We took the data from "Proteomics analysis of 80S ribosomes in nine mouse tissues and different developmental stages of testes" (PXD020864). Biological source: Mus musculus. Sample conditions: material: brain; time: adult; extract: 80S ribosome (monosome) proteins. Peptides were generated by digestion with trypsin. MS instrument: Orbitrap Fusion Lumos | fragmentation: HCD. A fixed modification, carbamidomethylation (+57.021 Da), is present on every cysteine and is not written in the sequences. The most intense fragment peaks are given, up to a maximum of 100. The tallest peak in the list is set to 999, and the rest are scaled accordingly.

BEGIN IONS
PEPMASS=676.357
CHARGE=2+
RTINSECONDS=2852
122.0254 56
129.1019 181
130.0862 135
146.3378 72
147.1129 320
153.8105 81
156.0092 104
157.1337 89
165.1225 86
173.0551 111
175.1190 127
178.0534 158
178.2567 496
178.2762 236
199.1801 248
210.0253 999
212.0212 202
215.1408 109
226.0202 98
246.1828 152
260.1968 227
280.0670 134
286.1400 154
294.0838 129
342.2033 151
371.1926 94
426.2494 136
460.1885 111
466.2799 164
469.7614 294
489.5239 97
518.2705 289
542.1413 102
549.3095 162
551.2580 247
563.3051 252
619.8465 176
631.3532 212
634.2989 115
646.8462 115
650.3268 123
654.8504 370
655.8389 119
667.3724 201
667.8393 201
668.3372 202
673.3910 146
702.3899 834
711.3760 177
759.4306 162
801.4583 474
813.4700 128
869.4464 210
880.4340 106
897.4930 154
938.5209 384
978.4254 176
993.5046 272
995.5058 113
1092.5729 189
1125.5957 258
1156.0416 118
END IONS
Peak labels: y1 175.1190, y6 518.2705, y7 631.3532, y8 702.3899, y9 801.4583, y10 938.5209, y10^2 469.7614, b1 173.0551, b2 286.1400, b4 551.2580, b5 650.3268, p-17^2 667.8393, p-17^2 13C 668.3372
Peptide: (carb)-ELQHVALGGAGTR (confidence 0.85)
Modified residues: carbamylation on the N-terminus | Calculated mass: 1350.7004 Da | Bond coverage: 8 of 12 | Precursor neutral mass: 1350.699 Da